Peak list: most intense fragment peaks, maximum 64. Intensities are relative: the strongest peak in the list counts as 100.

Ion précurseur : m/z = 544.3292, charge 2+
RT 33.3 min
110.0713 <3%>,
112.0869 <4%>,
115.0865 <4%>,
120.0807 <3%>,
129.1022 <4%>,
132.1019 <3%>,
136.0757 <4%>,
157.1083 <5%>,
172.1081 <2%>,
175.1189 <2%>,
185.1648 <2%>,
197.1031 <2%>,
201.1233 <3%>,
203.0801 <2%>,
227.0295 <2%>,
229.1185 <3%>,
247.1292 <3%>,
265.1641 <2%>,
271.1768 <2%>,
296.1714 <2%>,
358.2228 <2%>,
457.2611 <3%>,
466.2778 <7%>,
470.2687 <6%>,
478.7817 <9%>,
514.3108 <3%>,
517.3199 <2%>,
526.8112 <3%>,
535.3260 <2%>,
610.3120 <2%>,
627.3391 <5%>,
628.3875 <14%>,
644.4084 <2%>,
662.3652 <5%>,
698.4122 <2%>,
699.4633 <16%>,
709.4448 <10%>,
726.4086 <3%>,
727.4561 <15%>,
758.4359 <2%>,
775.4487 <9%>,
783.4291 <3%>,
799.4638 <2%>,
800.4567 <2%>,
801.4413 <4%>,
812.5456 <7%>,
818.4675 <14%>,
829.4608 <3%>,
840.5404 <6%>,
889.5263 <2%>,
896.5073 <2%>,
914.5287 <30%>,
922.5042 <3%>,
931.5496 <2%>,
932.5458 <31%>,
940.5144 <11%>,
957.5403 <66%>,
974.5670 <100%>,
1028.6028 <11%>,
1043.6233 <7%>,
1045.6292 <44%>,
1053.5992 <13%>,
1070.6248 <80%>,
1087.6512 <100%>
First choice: RRMTVVGRL, strong
PTMs: none; Elemental formula: C45H86N18O11S; Explained intensity: 26%; Backbone bonds with an ion: 5 of 8; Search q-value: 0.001; From protein: FAS-associated factor 2 (FAF2, Q96CS3); Location: 241-249; Measured neutral mass: 1086.644 Da; Residues the ladder does not order: T4-G7
Assigned peaks: p = 1087.6512, y8-NH3 = 914.5287, b8++ = 478.7817, y7 = 775.4487, y8++ = 466.2778, b8-NH3++ = 470.2687, b5-NH3 = 627.3391, Imm-R-NH3 = 112.0869, b7-NH3 = 783.4291, b6-NH3 = 726.4086, y1 = 132.1019, y2-NH3 = 271.1768, p-H2O++ = 535.3260, y6 = 644.4084, b7 = 800.4567, y8 = 931.5496

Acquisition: Sample: Homo sapiens. Recorded for this sample: material: lung tumor tissue; clinical group: non-small cell lung carcinoma; extract: MHC class I immunoprecipitation (W6/32), eluted peptides. No enzymatic digestion preceded the measurement of these peptides. The data come from orbitrap.